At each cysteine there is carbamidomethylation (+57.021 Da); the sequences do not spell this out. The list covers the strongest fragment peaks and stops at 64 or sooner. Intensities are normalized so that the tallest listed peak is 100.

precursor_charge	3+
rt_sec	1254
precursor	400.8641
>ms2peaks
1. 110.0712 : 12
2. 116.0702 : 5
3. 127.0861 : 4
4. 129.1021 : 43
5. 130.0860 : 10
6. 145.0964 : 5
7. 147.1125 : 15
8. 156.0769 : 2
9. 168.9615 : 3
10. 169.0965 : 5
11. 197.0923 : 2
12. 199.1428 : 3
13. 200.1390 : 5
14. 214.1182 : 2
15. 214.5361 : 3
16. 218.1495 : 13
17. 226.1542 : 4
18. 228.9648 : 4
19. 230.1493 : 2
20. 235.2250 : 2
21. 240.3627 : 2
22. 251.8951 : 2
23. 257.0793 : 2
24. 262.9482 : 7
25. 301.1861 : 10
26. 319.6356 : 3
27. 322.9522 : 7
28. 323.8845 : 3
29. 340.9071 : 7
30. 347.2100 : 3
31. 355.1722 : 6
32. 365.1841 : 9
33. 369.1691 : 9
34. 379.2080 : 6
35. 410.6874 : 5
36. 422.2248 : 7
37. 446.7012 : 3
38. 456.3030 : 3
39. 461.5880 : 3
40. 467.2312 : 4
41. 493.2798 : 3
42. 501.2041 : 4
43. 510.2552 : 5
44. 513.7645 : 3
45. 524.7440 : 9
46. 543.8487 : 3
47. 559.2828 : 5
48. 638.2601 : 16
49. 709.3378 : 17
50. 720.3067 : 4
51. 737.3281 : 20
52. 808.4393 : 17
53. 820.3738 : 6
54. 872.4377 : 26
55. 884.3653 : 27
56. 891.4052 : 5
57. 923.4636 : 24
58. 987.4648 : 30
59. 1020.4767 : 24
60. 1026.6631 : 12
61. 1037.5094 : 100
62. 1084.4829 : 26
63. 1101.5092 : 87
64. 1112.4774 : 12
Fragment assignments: 147.11 (y1+); 218.15 (y2+); 365.18 (y3+); 379.21 (y6++); 872.44 (y7+); 987.46 (y8+); 1101.51 (y9+); 214.12 (b2+); 737.33 (b6+); 369.17 (b6++); 129.10 (y1-H2O+); 130.09 (y1-NH3+); 200.14 (y2-H2O+); 301.19 (y3-CH4SO+); 347.21 (y6-CH4SO++); 808.44 (y7-CH4SO+); 923.46 (y8-CH4SO+); 1037.51 (y9-CH4SO+); 1084.48 (y9-NH3+); 197.09 (b2-NH3+); 720.31 (b6-NH3+); 709.34 (a6+); 501.20 (internal NDDR); 110.07 (immonium H)
Possible sequences:
1. VNDDRHVM(+15.99)AK 0.99
Modified residues: oxidation on M8; Molecular formula: C48H81N17O17S; Theoretical neutral mass: 1199.5717 Da; Explained intensity: 68%; Bond coverage: 8 of 9; From protein: Interleukin enhancer-binding factor 3 (ILF3, Q12906); Organism: Homo sapiens; Precursor neutral mass: 1199.570 Da

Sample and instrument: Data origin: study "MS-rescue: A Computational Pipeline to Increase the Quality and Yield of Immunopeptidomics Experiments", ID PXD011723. Taxon: Homo sapiens. The peptides were analyzed without enzymatic digestion. Mass spectrometer used: Orbitrap Fusion Lumos.